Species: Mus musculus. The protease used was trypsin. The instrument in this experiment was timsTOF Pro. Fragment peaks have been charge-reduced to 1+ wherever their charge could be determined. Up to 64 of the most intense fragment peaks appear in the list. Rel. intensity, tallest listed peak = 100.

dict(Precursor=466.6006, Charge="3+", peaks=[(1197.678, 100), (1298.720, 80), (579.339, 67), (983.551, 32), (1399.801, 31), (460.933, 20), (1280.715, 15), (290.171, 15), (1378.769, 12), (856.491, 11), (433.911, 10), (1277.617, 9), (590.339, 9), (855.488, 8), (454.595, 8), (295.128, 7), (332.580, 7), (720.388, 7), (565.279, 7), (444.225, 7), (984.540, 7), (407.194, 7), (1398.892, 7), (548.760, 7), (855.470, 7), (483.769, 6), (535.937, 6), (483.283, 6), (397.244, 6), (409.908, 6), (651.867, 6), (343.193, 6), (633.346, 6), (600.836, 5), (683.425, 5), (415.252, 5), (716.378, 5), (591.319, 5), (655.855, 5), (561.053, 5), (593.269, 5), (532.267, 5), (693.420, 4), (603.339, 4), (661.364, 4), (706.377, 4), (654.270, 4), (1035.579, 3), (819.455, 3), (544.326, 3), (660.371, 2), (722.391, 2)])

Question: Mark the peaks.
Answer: {"579.34": "y5", "290.17": "y5 2+", "855.49": "y7", "983.55": "y8", "1197.68": "y9", "1298.72": "y10", "415.25": "b3", "706.38": "b5", "819.46": "b6", "483.77": "y8-NH3 2+", "1280.72": "y10-H2O", "397.24": "b3-H2O", "1035.58": "b8-H2O", "603.34": "b10-H2O 2+", "460.93": "parent-NH3 3+"}

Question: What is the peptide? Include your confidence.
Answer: VTK(hib)QYLPHVAR (confidence 0.85)

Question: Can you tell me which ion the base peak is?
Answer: Assignment for m/z 1197.678: y9, i.e. the last 9 residues (KQYLPHVAR), charge 1+.

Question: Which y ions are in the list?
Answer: y5, y7, y8, y9 and y10.